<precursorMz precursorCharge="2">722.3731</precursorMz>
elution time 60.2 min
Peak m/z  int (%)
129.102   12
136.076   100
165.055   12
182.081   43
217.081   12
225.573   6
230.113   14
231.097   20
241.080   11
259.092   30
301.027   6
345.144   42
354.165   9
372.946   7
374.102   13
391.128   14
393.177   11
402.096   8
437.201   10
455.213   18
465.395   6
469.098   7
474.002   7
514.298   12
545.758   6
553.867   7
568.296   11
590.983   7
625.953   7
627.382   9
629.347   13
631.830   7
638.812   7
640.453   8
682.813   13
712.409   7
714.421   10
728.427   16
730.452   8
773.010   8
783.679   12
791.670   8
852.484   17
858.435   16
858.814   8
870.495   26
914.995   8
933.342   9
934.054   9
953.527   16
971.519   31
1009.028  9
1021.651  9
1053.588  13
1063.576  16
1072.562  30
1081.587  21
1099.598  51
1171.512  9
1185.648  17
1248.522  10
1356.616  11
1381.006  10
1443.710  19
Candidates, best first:
1. EELTLKGVTQYY (99%)
Modifications: none | Calculated monoisotopic mass: 1442.7293 Da | Mass error: +1.6 ppm | Cleavages seen: 7 of 11 | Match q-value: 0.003 | Order not shown by the fragments: K6-V8, T9-Q10
Peaks accounted for:
| m/z | ion |
|---|---|
| 182.081 | y1 |
| 345.144 | y2 |
| 858.435 | y7 |
| 971.519 | y8 |
| 1072.562 | y9 |
| 1185.648 | y10 |
| 259.092 | b2 |
| 870.495 | b8 |
| 1099.598 | b10 |
| 631.830 | b11^2+ |
| 241.080 | b2-18 |
| 354.165 | b3-18 |
| 455.213 | b4-18 |
| 568.296 | b5-18 |
| 852.484 | b8-18 |
| 953.527 | b9-18 |
| 1081.587 | b10-18 |
| 231.097 | a2 |
| 230.113 | internal TQ |
| 393.177 | internal TQY |
| 136.076 | imm Y |

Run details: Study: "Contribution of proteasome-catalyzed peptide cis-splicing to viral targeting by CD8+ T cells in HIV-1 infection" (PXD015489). Sample source (organism): Homo sapiens. The study asks whether proteasome-catalyzed peptide cis-splicing generates HLA class I-bound HIV-1 epitopes on infected cells. HLA-I peptides were immunoprecipitated from HIV-1-infected and uninfected human cell lines (C8166 T cells and CD4.221 single HLA allele transfectants) and sequenced de novo by LC-MS/MS to find spliced viral peptides. Recorded for this sample: strain: C8166; material: T cell line cells; treatment: HIV-1 IIIB infection; extract: HLA class I-bound peptides (W6/32 immunoprecipitation). The peptides under study were measured in the absence of a protease digestion step. Mass spectrometer: Orbitrap Fusion Lumos.